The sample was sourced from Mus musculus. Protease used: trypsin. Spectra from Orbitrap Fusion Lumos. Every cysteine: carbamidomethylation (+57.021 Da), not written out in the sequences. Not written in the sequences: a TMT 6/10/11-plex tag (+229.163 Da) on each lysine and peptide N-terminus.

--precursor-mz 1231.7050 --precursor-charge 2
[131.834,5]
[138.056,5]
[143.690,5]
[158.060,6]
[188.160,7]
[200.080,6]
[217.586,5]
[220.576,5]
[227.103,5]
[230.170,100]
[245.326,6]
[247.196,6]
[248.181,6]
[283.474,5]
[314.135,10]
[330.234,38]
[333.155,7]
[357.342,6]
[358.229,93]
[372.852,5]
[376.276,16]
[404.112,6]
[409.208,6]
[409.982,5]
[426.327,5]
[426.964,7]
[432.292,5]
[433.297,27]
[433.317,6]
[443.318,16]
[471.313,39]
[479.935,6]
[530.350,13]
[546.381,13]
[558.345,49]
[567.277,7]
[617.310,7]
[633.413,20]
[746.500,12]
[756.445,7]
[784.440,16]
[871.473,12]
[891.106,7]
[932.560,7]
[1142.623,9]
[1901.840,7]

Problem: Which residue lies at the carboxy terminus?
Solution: Lysine [K].

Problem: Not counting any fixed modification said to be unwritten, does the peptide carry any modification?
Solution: No, none.

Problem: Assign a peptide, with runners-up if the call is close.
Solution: QLSPESLGTLQFGELSLGK
Confidence in the match: 99%
Other candidates: -

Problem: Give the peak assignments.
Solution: y1+ +K = 376.276, y2+ +G = 433.297, y3+ +L = 546.381, y4+ +S = 633.413, y5+ +L = 746.500, y7+ +GE = 932.560, b1+ +Q = 358.229, b2+ +L = 471.313, b3+ +S = 558.345, b5+ +PE = 784.440, b6+ +S = 871.473, b9+ +LGT = 1142.623, a1+ = 330.234, a2+ = 443.318, a3+ = 530.350, a5+ = 756.445, int. PE = 227.103, int. SPE = 314.135, int. QFG = 333.155, intact tag = 230.170

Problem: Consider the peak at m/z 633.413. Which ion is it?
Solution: The ion y4+ accounts for m/z 633.413: the last 4 residues (SLGK), charge 1+.

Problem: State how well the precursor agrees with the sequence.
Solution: From the calculated m/z, 1231.6990, an error of +4.9 ppm follows.

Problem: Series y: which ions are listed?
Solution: y1, y2, y3, y4, y5 and y7.